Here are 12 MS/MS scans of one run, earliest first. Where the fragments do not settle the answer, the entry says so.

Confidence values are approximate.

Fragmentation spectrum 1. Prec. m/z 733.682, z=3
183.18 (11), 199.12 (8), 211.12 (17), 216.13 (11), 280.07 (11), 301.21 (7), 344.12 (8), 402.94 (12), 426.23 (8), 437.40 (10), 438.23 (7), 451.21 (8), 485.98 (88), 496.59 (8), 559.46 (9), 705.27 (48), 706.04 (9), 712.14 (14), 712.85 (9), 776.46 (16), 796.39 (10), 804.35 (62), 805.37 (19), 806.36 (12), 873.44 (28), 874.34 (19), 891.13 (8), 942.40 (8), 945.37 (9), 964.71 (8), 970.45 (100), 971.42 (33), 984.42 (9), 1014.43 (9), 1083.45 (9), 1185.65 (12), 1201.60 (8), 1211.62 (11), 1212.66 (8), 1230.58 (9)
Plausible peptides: unknown

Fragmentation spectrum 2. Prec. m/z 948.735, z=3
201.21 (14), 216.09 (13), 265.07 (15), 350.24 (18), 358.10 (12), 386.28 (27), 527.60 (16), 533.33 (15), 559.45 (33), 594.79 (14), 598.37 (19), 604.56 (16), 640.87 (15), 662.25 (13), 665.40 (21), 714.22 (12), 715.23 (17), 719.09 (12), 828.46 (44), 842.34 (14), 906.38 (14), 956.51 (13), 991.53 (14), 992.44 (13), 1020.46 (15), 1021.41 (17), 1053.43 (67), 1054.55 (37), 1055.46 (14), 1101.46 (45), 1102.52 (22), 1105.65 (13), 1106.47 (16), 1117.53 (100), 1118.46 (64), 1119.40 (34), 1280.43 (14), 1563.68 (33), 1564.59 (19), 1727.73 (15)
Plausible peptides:
1) IVHSLDYYNTC[Nethylmaleimide]EYPNEDEM[Oxidation]PNR via the M+1 peak (confidence 0.95)
Bonds covered: 12 of 21; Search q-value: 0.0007
What each peak is:
m/z 350.24: b3
m/z 386.28: y3
m/z 533.33: y4
m/z 559.45: y9 2+
m/z 640.87: y10 2+
m/z 662.25: y5
m/z 665.40: b6
m/z 828.46: b7
m/z 906.38: y7
m/z 991.53: b8
m/z 1020.46: y8
m/z 1105.65: b9
m/z 1117.53: y9
m/z 1118.46: y9 13C
m/z 1280.43: y10
m/z 1563.68: b12
m/z 1564.59: b12 13C

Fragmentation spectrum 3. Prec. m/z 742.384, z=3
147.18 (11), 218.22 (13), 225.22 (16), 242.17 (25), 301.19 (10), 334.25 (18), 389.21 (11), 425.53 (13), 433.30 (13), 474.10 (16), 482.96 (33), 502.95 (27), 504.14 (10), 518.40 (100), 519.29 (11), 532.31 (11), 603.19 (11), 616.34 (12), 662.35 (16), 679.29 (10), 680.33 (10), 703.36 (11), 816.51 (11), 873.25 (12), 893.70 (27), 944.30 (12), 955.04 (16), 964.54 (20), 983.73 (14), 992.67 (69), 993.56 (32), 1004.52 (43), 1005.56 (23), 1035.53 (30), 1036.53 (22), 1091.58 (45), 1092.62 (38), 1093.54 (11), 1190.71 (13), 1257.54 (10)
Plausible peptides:
1) [Delta:H(2)C(2)]-LGHVVM[Oxidation]GNNAVSPYQQVIEK (confidence 0.75)
2) anything else (confidence 0.25)
What each peak is:
m/z 147.18: y1
m/z 334.25: b3
m/z 389.21: y3
m/z 433.30: b4
m/z 482.96: b9 2+
m/z 502.95: y8 2+
m/z 518.40: b10 2+
m/z 532.31: b5
m/z 616.34: y5
m/z 679.29: b6
m/z 964.54: b9
m/z 1004.52: y8
m/z 1005.56: y8 13C
m/z 1035.53: b10
m/z 1036.53: b10 13C
m/z 1091.58: y9
m/z 1092.62: y9 13C
m/z 1190.71: y10

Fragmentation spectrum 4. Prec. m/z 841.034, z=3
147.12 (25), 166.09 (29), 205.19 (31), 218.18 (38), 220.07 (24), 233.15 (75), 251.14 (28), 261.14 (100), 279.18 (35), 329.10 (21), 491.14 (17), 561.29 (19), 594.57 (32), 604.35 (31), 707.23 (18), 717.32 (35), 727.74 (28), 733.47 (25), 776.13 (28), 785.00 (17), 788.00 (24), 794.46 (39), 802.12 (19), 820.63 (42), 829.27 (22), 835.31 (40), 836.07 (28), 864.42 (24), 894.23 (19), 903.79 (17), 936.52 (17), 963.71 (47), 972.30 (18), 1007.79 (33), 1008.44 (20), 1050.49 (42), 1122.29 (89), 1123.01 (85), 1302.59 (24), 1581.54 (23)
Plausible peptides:
1) [Acetyl]-VHNDAQSFDYDHDAFLGAEEAK (confidence 0.85)
2) anything else (confidence 0.15)
Bonds covered: 13 of 21; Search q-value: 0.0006; Source protein: Calumenin (CALU, O43852); Residues: 38-59
What each peak is:
m/z 147.12: y1
m/z 218.18: y2
m/z 251.14: a2
m/z 261.14: b2-H2O
m/z 279.18: b2
m/z 329.10: y3-H2O
m/z 491.14: b4-NH3
m/z 561.29: b5-H2O
m/z 594.57: y11 2+
m/z 604.35: y6
m/z 707.23: b6
m/z 717.32: y7
m/z 727.74: b12-NH3 2+ or b12-H2O 2+
m/z 733.47: y13 2+
m/z 785.00: b13-H2O 2+
m/z 829.27: b14 2+
m/z 835.31: precursor-H2O 3+
m/z 864.42: y8
m/z 894.23: b15-H2O 2+ or b15-NH3 2+
m/z 972.30: y17 2+
m/z 1007.79: y18 2+
m/z 1050.49: y10
m/z 1122.29: y20 2+
m/z 1302.59: y12

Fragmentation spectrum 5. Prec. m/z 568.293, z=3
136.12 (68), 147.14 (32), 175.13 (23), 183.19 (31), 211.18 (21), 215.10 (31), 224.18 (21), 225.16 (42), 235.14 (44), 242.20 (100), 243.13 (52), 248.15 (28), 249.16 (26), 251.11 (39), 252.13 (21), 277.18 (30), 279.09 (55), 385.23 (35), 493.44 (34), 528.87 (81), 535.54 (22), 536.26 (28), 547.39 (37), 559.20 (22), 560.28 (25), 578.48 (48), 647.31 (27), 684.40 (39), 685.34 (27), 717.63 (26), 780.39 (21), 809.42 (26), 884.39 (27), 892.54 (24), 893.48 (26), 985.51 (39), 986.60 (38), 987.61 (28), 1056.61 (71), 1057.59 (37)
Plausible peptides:
1) [Acetyl]-NLDYVATSIHEAVTK (confidence 0.85)
2) anything else (confidence 0.15)
Bonds covered: 10 of 14; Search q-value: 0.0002
What each peak is:
m/z 136.12: imm Y
m/z 147.14: y1
m/z 242.20: a2
m/z 248.15: y2
m/z 385.23: b3
m/z 493.44: y9 2+
m/z 528.87: y10 2+
m/z 547.39: y5
m/z 578.48: y11 2+
m/z 647.31: b5
m/z 684.40: y6
m/z 717.63: y13 2+
m/z 884.39: y8
m/z 985.51: y9
m/z 1056.61: y10
m/z 1057.59: y10 13C

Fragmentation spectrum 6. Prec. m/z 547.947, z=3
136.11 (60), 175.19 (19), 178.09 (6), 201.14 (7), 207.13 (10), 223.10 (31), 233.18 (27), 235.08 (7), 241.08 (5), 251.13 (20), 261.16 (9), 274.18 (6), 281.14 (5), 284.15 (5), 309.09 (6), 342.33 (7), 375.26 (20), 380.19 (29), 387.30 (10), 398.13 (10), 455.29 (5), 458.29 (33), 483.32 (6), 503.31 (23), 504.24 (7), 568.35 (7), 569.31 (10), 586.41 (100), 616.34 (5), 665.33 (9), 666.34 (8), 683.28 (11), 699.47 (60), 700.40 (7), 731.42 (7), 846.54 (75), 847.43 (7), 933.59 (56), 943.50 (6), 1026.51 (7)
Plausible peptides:
1) [Acetyl]-FHQLDIDDLQSIR (confidence 0.80)
2) anything else (confidence 0.20)
What each peak is:
m/z 175.19: y1
m/z 342.33: b5 2+
m/z 375.26: y3
m/z 455.29: b3
m/z 503.31: y4
m/z 504.24: y4 13C
m/z 568.35: b4
m/z 616.34: y5
m/z 665.33: b5-H2O
m/z 683.28: b5
m/z 731.42: y6
m/z 846.54: y7
m/z 847.43: y7 13C
m/z 1026.51: b8

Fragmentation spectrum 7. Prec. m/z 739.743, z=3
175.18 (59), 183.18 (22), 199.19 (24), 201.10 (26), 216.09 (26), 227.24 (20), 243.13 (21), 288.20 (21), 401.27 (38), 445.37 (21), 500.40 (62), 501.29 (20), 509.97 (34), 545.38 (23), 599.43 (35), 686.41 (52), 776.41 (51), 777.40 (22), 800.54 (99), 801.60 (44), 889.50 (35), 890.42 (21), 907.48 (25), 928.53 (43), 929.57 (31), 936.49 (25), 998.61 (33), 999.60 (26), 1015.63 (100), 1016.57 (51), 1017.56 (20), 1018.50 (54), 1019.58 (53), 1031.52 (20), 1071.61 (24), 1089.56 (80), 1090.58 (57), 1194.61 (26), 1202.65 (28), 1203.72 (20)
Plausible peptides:
1) [Acetyl]-KFESEILEAISQNSVVIIR (confidence 0.50)
2) anything else (confidence 0.50)
What each peak is:
m/z 175.18: y1
m/z 201.10: y3 2+
m/z 288.20: y2
m/z 401.27: y3
m/z 445.37: b7 2+
m/z 500.40: y4
m/z 501.29: y4 13C
m/z 509.97: b8 2+
m/z 545.38: b9 2+
m/z 599.43: y5
m/z 686.41: y6
m/z 776.41: b6
m/z 777.40: b6 13C
m/z 800.54: y7
m/z 801.60: y7 13C
m/z 889.50: b7
m/z 890.42: b7 13C
m/z 928.53: y8
m/z 929.57: y8 13C
m/z 1015.63: y9
m/z 1016.57: y9 13C
m/z 1018.50: b8
m/z 1071.61: b9-H2O
m/z 1089.56: b9
m/z 1090.58: b9 13C
m/z 1202.65: b10
m/z 1203.72: b10 13C

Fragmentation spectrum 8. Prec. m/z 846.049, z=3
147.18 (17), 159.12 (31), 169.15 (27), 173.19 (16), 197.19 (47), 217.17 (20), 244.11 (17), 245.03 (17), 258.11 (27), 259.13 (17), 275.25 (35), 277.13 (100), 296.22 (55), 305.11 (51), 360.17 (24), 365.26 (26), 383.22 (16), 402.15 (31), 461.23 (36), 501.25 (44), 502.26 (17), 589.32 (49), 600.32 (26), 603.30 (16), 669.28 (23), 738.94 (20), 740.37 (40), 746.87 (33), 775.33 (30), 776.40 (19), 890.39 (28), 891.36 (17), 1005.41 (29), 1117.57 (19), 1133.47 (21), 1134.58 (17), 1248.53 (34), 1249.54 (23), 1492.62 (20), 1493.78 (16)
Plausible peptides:
1) [Delta:H(2)C(2)]-DYPVVSIEDPFDQDDWGAWQK (confidence 0.85)
2) anything else (confidence 0.15)
Bonds covered: 14 of 20; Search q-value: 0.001; Source protein: Alpha-enolase (ENO1, P06733); Residues: 286-306
What each peak is:
m/z 147.18: y1
m/z 159.12: imm W
m/z 258.11: y2-NH3
m/z 275.25: y2
m/z 277.13: a2
m/z 305.11: b2
m/z 402.15: b3
m/z 461.23: y3
m/z 501.25: b4
m/z 502.26: b4 13C
m/z 589.32: y5
m/z 600.32: b5
m/z 669.28: b6-H2O
m/z 746.87: y12 2+
m/z 775.33: y6
m/z 776.40: y6 13C
m/z 890.39: y7
m/z 891.36: y7 13C
m/z 1005.41: y8
m/z 1133.47: y9
m/z 1134.58: y9 13C
m/z 1248.53: y10
m/z 1249.54: y10 13C
m/z 1492.62: y12
m/z 1493.78: y12 13C

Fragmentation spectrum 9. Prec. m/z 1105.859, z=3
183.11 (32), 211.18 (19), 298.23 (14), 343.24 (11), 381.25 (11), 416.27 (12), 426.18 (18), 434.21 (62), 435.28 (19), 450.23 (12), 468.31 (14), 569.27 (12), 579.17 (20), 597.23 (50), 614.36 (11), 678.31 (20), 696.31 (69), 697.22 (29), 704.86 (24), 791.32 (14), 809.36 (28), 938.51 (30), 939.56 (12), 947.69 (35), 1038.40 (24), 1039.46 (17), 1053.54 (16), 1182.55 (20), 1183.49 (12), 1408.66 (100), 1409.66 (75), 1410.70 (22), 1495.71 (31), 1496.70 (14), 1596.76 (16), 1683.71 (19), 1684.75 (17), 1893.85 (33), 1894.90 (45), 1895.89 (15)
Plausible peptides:
1) [Acetyl]-EFDYVINDLTAVPISTSPEEDSTWEFLR (confidence 0.85)
2) anything else (confidence 0.15)
Bonds covered: 15 of 27; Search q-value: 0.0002; Source protein: Spermine synthase (SMS, P52788); Residues: 269-296
What each peak is:
m/z 426.18: y6 2+
m/z 434.21: b3
m/z 435.28: y3
m/z 569.27: a4
m/z 579.17: b4-H2O
m/z 597.23: b4
m/z 678.31: b5-H2O
m/z 696.31: b5
m/z 697.22: b5 13C
m/z 704.86: y11 2+
m/z 791.32: b6-H2O
m/z 809.36: b6
m/z 938.51: y7
m/z 939.56: y7 13C
m/z 947.69: y16 2+
m/z 1038.40: b8
m/z 1039.46: b8 13C
m/z 1053.54: y8
m/z 1182.55: y9
m/z 1183.49: y9 13C
m/z 1408.66: y11
m/z 1409.66: y11 13C
m/z 1495.71: y12
m/z 1496.70: y12 13C
m/z 1596.76: y13
m/z 1683.71: y14
m/z 1684.75: y14 13C
m/z 1893.85: y16
m/z 1894.90: y16 13C

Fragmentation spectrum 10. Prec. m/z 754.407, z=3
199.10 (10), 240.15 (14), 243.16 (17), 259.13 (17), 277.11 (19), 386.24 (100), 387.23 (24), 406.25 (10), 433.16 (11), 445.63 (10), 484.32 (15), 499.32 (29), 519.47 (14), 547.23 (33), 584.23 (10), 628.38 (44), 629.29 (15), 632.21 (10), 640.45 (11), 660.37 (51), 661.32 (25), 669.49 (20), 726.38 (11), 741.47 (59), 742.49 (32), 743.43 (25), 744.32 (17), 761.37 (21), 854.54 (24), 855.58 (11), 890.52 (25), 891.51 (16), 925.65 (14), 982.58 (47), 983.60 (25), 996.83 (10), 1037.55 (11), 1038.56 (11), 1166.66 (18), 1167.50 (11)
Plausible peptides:
1) [Acetyl]-LYNNITFEELGALLEIPAAK (confidence 0.50)
2) anything else (confidence 0.50)
What each peak is:
m/z 386.24: y4
m/z 387.23: y4 13C
m/z 433.16: b3
m/z 499.32: y5
m/z 547.23: b4
m/z 628.38: y6
m/z 629.29: y6 13C
m/z 640.45: b10 2+
m/z 660.37: b5
m/z 661.32: b5 13C
m/z 741.47: y7
m/z 742.49: y7 13C
m/z 761.37: b6
m/z 854.54: y8
m/z 855.58: y8 13C
m/z 890.52: b7-H2O
m/z 891.51: b7-H2O 13C
m/z 925.65: y9
m/z 982.58: y10
m/z 983.60: y10 13C
m/z 1037.55: b8
m/z 1166.66: b9
m/z 1167.50: b9 13C

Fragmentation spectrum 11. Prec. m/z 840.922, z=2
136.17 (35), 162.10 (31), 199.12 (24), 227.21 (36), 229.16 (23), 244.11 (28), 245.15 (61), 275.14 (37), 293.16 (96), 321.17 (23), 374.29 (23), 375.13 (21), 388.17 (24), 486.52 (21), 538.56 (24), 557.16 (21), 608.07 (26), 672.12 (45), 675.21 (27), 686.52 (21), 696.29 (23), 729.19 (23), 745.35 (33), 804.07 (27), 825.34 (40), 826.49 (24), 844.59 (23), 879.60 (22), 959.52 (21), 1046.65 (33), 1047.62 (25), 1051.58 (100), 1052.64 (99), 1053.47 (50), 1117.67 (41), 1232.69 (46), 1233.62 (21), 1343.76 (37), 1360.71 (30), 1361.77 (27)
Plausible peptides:
1) [Acetyl]-FMQDASDVMQLLLK (confidence 0.70)
2) anything else (confidence 0.30)
What each peak is:
m/z 162.10: a1
m/z 293.16: a2
m/z 321.17: b2
m/z 486.52: y4
m/z 608.07: y11-H2O 2+
m/z 745.35: y6
m/z 844.59: y7
m/z 959.52: y8
m/z 1046.65: y9
m/z 1047.62: y9 13C
m/z 1117.67: y10
m/z 1232.69: y11
m/z 1233.62: y11 13C
m/z 1343.76: y12-NH3
m/z 1360.71: y12
m/z 1361.77: y12 13C

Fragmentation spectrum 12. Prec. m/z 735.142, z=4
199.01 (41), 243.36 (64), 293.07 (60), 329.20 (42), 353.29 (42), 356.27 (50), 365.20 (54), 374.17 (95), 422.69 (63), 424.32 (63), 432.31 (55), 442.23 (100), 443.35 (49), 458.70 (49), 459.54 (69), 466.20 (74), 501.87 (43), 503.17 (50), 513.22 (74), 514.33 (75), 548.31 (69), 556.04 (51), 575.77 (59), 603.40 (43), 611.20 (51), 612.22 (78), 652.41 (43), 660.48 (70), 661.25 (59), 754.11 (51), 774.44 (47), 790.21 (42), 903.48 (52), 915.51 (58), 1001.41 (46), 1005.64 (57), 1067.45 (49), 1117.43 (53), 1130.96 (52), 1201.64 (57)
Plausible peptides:
1) [Acetyl]-VGATAAVYSAAILEYLTAEVLELAGNASK (confidence 0.40)
2) anything else (confidence 0.60)
What each peak is:
m/z 199.01: b2
m/z 442.23: b5
m/z 513.22: b6
m/z 612.22: b7
m/z 660.48: y7
m/z 790.21: y15 2+
m/z 1001.41: y10
m/z 1117.43: b12
m/z 1201.64: y12

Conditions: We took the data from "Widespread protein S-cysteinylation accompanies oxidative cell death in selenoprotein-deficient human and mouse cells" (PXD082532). The study covers Homo sapiens and Mus musculus. Sample details: extract: in-gel tryptic digest. Proteins were digested with trypsin. Fragmentation was carried out by HCD, with Orbitrap Fusion Lumos as the instrument. MS2 resolution: low (0.5 m/z tolerance).